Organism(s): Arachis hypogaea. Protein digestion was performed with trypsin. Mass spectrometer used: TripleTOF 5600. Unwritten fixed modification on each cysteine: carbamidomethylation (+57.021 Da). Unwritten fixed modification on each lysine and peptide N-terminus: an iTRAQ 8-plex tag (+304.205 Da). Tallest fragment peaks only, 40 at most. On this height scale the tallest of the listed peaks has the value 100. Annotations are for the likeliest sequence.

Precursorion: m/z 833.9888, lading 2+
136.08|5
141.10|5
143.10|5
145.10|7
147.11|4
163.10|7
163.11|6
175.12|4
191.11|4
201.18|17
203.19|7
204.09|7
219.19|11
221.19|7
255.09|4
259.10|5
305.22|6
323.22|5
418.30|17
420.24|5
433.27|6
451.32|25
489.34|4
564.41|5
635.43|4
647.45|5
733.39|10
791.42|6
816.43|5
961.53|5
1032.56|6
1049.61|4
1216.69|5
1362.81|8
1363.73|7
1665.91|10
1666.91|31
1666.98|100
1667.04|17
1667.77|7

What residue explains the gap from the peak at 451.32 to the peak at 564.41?
The residue mass of leucine or isoleucine (L/I) is 113.08, which matches the gap of 113.09.

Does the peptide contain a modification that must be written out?
Negative.

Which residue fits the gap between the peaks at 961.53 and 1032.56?
The gap equals 71.03 and corresponds to alanine (A), which has a residue mass of 71.04.

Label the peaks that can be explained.
451.32,y(1) +K
564.41,y(2) +I
635.43,y(3) +A
1049.61,y(7)
418.30,b(1) +L
489.34,b(2) +A
733.39,b(4) +ED
961.53,b(6) +ID
1032.56,b(7) +A
1216.69,b(9) +AI
1666.98,precursor
305.22,cleaved tag

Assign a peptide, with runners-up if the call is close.
LAEDIDAAIK
Probability correct: 0.99

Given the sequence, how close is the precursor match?
The computed m/z is 833.9954; the error is therefore -7.9 ppm.

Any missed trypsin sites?
None.